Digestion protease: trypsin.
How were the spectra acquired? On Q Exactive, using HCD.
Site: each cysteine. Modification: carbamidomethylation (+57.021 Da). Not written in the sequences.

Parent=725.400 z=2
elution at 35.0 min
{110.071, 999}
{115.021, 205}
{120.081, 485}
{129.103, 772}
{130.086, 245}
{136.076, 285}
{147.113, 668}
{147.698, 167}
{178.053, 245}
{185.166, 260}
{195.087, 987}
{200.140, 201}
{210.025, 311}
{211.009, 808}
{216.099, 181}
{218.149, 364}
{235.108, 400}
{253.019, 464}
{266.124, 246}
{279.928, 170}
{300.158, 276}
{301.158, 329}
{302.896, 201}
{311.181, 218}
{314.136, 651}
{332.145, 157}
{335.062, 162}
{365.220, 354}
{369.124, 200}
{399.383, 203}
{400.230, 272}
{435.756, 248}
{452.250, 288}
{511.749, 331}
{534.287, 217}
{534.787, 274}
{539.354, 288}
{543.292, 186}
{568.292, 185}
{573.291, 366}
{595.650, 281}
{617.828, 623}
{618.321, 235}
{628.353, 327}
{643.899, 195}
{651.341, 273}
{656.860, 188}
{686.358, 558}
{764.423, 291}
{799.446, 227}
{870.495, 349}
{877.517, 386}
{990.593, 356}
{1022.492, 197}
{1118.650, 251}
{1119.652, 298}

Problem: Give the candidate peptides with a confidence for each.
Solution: HGHQIILAQSFAK (99%)

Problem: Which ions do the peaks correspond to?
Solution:
m/z 110.071: imm. H
m/z 120.081: imm. F
m/z 129.103: y1-H2O
m/z 130.086: y1-NH3
m/z 147.113: y1
m/z 195.087: b2
m/z 200.140: y2-H2O
m/z 218.149: y2
m/z 235.108: SF internal
m/z 266.124: HQ internal
m/z 314.136: b3-H2O
m/z 332.145: b3
m/z 365.220: y3
m/z 400.230: b7^2
m/z 435.756: b8^2
m/z 452.250: y4
m/z 534.287: b10-H2O^2
m/z 534.787: b10-NH3^2
m/z 543.292: b10^2
m/z 573.291: b5
m/z 628.353: y11^2
m/z 651.341: y6
m/z 656.860: y12^2
m/z 686.358: b6
m/z 764.423: y7
m/z 799.446: b7
m/z 870.495: b8
m/z 877.517: y8
m/z 990.593: y9
m/z 1118.650: y10
m/z 1119.652: y10 M+1

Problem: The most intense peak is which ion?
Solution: m/z 110.071 is identified as imm. H, representing the immonium ion of histidine.

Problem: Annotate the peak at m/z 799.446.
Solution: Peak m/z 799.446 -> b7: the first 7 residues (HGHQIIL), charge 1+.

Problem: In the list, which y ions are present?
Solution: y1, y2, y3, y4, y6, y7, y8, y9, y10, y11 and y12.

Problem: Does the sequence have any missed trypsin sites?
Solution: Zero.